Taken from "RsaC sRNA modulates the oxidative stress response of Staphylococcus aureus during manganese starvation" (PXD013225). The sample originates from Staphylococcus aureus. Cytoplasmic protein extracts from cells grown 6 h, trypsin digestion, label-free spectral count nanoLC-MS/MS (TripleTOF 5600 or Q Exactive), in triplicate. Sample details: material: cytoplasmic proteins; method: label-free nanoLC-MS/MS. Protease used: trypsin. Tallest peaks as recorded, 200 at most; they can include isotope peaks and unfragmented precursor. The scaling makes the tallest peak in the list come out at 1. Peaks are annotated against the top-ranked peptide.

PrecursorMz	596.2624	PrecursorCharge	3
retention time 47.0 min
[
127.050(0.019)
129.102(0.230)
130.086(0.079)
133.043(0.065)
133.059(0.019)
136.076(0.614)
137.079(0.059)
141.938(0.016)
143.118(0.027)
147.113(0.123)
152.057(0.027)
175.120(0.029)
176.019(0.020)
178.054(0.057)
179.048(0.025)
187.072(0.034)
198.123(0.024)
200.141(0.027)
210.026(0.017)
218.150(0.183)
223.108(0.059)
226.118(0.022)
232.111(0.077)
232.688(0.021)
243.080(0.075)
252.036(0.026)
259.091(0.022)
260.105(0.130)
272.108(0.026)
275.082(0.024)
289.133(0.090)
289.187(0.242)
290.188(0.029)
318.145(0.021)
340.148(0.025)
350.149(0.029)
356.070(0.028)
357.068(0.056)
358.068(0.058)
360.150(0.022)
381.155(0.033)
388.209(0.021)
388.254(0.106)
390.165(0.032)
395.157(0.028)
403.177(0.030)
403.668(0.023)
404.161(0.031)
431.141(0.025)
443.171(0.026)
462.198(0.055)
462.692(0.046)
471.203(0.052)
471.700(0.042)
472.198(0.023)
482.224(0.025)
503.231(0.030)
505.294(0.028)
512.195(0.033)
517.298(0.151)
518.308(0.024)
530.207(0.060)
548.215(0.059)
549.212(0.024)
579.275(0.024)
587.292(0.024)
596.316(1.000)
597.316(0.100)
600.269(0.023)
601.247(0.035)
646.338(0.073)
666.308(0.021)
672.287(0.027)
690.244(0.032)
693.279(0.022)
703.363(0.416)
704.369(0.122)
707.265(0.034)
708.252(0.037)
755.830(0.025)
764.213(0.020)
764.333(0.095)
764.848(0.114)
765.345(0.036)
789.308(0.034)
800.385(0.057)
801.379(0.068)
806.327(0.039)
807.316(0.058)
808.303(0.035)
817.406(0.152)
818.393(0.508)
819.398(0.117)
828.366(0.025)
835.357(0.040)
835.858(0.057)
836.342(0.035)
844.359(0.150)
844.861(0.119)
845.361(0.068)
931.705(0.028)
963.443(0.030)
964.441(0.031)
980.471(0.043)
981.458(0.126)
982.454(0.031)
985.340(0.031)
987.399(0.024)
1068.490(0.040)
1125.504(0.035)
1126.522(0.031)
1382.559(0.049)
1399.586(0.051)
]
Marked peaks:
- 147.113: y1
- 218.150: y2
- 289.187: y3
- 388.254: y4
- 517.298: y5
- 646.338: y6
- 703.363: y7
- 818.393: y8
- 981.458: y9
- 1068.490: y10
- 1125.504: y11
- 1399.586: y13
- 764.333: y14++
- 844.359: y15++
- 260.105: b2
- 388.209: b3
- 360.150: b6++
- 806.327: b7
- 403.668: b7++
- 129.102: y1-H2O
- 130.086: y1-NH3
- 200.141: y2-H2O
- 800.385: y8-H2O
- 963.443: y9-H2O
- 964.441: y9-NH3
- 482.224: y9-H2O++
- 1382.559: y13-NH3
- 755.830: y14-NH3++
- 835.357: y15-H2O++
- 835.858: y15-NH3++
- 789.308: b7-NH3
- 395.157: b7-NH3++
- 232.111: a2
- 187.072: internal-GE
- 259.091: internal-EE
- 275.082: internal-NC(+57.02)
- 289.133: internal-C(+57.02)K
- 403.177: internal-C(+57.02)KN
- 431.141: internal-N(+0.98)GEE
- 133.043: Imm-C(cam)
- 136.076: Imm-Y
- 137.079: Imm-Y isotope
- 290.188: y3 isotope
- 704.369: y7 isotope
- 819.398: y8 isotope
- 844.861: y15++ isotope
- 845.361: y15++ 2nd isotope
- 982.454: y9 isotope
Potential peptides:
#1 VC(+57.02)KNC(+57.02)GSYN(+0.98)GEEVAAK | very likely
#2 VC(+57.02)KN(+0.98)C(+57.02)GSYNGEEVAAK | long shot
The doubt is over which residue is modified.
Elemental formula: C72H115N21O28S2; Precursor error: -0.5 ppm; Explained intensity: 58%; Bonds covered: 14 of 15; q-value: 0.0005; Source protein: Large ribosomal subunit protein bL32 (rpmF, P66209); Protein positions: 42-57; Taxon: Staphylococcus aureus; Measured neutral mass: 1785.765 Da; Stretches of unproven order: N4-C5